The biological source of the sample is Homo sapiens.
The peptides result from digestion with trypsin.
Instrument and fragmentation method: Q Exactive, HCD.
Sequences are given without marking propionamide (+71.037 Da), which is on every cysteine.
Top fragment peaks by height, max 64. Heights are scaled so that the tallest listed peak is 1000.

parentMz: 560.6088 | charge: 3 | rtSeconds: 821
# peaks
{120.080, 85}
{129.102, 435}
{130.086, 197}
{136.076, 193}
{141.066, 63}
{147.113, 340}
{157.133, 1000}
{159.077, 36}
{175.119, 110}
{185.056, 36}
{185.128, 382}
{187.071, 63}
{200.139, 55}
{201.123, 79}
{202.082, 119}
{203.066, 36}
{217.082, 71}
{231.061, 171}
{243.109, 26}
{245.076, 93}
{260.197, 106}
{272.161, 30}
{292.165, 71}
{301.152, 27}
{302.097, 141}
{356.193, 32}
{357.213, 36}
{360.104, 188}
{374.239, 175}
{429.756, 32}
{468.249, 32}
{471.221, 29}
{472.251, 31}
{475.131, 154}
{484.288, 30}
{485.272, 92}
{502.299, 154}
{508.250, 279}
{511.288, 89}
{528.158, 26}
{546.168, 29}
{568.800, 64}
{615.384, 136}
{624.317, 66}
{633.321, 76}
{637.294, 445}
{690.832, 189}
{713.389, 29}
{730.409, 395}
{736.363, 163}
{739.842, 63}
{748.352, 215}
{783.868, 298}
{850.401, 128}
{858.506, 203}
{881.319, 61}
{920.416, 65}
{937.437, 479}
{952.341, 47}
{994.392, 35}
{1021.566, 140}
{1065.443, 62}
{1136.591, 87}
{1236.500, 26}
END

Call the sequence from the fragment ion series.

Precursor record: m/z 560.6088 | charge 3+ | neutral mass 1678.805 Da.

y series, read from the C-terminus, beginning at water plus a proton (19.018):
y1 147.113: +128.095 = K
y2 260.197: +113.084 = L/I
y3 374.239: +114.042 = N
y4 502.299: +128.060 = Q
y5 615.384: +113.085 = L/I
y6 730.409: +115.025 = D
y7 858.506: +128.097 = K
y8 1021.566: +163.060 = Y
y9 1136.591: +115.025 = D
Intact peptide (MH+) less the final y ion: 543.22 = an unresolved gap

Here is the b series, read from the N-terminus and starting from a proton (1.007):
b2 185.128: +184.121 = a gap that may be A + L/I (this step gives no order)
b ion 1065.443: +880.315 = an unresolved gap

The complement of y 1136.591 lies 359.10 from b 185.128: an unresolved gap

The steps fix [gap 184.121][gap 359.10]DYKDLQNLK, where a mass stands for residues that they leave open. Any L could be I.

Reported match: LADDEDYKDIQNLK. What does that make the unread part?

LA accounts for the 184.121 gap (calc. 184.121).
DDE accounts for the 359.10 gap (calc. 359.096).
The whole peptide comes to 1678.805 Da, against 1678.805 measured.

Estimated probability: 0.99
Ions assigned:
y1 147.113
y2 260.197
y3 374.239
y4 502.299
y5 615.384
y6 730.409
y7 858.506
y7^2 429.756
y8 1021.566
y8^2 511.288
y9 1136.591
y9^2 568.800
y10^2 633.321
y11^2 690.832
y12^2 748.352
y13^2 783.868
b2 185.128
b9 1065.443
y1-H2O 129.102
y1-NH3 130.086
y3-NH3 357.213
y4-H2O 484.288
y4-NH3 485.272
y6-NH3 713.389
y10-H2O^2 624.317
y12-NH3^2 739.842
a2 157.133
a3 272.161
internal AD-CO 159.077
internal AD 187.071
internal DD-CO 203.066
internal DE-CO 217.082
internal DD 231.061
internal QN 243.109
internal DE 245.076
internal YK 292.165
internal ADD 302.097
internal IQN 356.193
internal DDE 360.104
internal DIQN 471.221
internal DDED 475.131
imm(Y) 136.076